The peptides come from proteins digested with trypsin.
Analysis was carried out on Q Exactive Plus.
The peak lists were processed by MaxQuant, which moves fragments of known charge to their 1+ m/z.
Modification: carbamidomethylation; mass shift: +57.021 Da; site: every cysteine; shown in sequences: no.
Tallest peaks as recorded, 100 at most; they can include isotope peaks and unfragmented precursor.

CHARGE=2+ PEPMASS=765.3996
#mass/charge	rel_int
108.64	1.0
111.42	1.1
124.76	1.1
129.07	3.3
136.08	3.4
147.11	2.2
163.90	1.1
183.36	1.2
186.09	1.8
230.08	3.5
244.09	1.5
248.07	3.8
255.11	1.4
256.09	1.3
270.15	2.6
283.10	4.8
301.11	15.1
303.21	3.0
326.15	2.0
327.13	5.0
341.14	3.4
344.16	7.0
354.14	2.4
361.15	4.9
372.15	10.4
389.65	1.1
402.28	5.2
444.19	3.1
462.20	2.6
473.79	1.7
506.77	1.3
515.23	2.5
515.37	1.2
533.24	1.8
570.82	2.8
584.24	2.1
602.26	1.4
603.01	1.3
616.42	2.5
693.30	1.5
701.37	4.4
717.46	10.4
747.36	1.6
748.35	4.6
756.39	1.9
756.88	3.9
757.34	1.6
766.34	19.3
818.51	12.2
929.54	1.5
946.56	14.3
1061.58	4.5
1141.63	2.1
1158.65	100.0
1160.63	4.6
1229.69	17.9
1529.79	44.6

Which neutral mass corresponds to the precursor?
Computed: 1528.785 Da. Method: (m/z − 1.00728) × 2.

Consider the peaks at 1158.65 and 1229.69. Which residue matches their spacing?
A gap of 71.04 fits alanine (A), residue mass 71.04.

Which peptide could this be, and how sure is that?
AGGDAPDQTTTIVRK - secure, 99%

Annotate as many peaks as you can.
1158.65 -> y10+ | 1529.79 -> prec+ | 1229.69 -> y11+ | 301.11 -> b4+ | 946.56 -> y8+ | 818.51 -> y7+ | 717.46 -> y6+ | 372.15 -> b5+ | 344.16 -> a5+ | 402.28 -> y3+ | 283.10 -> b4-H2O+ | 1061.58 -> y9+ | 701.37 -> y13++ | 230.08 -> internal GGD | 341.14 -> internal PDQ | 129.07 -> b2+ | 303.21 -> y2+ | 570.82 -> y10-H2O++ | 616.42 -> y5+ | 354.14 -> b5-H2O+ | 147.11 -> y1+ | 1141.63 -> y10-NH3+ | 584.24 -> b7+ | 756.39 -> prec-H2O++ | 186.09 -> b3+ | 473.79 -> y8++ | 929.54 -> y8-NH3+ | 244.09 -> internal DQ | 515.37 -> y4+

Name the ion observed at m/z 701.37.
At m/z 701.37 the ion is y13++, which denotes the last 13 residues (GDAPDQTTTIVRK), charge 2+.

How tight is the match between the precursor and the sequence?
The expected m/z is 765.3995, making the error +0.1 ppm.